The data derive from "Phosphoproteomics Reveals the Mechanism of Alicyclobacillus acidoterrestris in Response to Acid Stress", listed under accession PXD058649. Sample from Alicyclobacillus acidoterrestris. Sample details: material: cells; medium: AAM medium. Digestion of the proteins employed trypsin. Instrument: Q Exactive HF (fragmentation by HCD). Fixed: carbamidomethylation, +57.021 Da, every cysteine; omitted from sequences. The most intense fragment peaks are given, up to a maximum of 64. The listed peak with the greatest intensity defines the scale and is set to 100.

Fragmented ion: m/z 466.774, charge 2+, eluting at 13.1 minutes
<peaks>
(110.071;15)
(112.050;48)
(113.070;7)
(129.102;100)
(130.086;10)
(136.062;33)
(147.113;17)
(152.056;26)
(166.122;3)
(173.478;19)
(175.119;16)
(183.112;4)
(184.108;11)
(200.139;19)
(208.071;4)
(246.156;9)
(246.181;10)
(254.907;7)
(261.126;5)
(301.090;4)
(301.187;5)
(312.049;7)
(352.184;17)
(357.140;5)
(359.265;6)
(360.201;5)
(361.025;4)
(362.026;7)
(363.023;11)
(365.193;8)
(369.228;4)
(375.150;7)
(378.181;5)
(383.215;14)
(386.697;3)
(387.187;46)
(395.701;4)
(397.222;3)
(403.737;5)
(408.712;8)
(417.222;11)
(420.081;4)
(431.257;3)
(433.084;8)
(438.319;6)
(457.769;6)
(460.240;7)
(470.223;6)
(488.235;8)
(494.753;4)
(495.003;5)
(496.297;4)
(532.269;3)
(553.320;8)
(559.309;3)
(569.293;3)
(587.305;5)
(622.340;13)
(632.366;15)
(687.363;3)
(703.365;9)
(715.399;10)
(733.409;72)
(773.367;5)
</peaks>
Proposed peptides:
#1 AKTGTDLVK, secure
PTMs: none | Elemental formula: C40H73N11O14 | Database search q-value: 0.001 | Protein match: Pyridoxal 5'-phosphate synthase subunit PdxS (pdxS, T0CEH5) | Neutral mass: 931.533 Da | Order not fixed by the main ion series: G4-D6
Labelled peaks: 147.11 [y1], 246.18 [y2], 359.27 [y3], 632.37 [y6], 733.41 [y7], 431.26 [y8 2+], 200.14 [b2], 301.19 [b3], 687.36 [b7], 129.10 [y1-H2O], 130.09 [y1-NH3], 715.40 [y7-H2O], 183.11 [b2-NH3], 457.77 [parent-H2O 2+], 375.15 [int TGTD], 387.19 [int GTDL]